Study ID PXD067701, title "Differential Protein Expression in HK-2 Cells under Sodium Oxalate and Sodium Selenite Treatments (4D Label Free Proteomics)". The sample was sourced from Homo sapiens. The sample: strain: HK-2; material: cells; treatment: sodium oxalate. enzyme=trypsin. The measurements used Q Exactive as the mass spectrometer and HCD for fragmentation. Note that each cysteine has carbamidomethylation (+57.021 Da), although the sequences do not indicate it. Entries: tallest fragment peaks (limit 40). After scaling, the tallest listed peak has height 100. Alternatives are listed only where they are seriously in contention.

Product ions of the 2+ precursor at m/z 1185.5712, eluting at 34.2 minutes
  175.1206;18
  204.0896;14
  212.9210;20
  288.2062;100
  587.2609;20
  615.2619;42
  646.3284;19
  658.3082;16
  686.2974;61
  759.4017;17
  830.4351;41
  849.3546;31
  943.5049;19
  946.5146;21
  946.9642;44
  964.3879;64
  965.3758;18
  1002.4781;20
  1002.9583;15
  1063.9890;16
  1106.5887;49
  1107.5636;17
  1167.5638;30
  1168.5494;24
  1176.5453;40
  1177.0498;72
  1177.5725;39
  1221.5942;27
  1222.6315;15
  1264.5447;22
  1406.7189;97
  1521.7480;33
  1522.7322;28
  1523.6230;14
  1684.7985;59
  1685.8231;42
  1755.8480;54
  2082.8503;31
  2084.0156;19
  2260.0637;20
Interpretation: GYEQHAYDGKDYIALNEDLR
Est. probability: 99%
Other candidates: none in contention
Modified residues: none
Theoretical neutral mass: 2369.0924 Da
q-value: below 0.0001
Protein: Putative HLA class I histocompatibility antigen, alpha chain H (HLA-H, P01893)
Protein positions: 136-155
Protein's organism: Homo sapiens
Neutral mass: 2369.128 Da
Order not shown by the fragments: G1-Q4, G9-K10, L15-D18
Peak annotations:
175.1206 y1
288.2062 y2
587.2609 a5
615.2619 b5
686.2974 b6
759.4017 y6
830.4351 y7
849.3546 b7
943.5049 y8
946.9642 y16(2+)
964.3879 b8
1002.4781 y17-NH3(2+)
1106.5887 y9
1176.5453 precursor-H2O(2+)
1177.0498 precursor-NH3(2+)
1221.5942 y10
1264.5447 b11
1406.7189 y12
1521.7480 y13
1523.6230 b13-NH3
1684.7985 y14
1755.8480 y15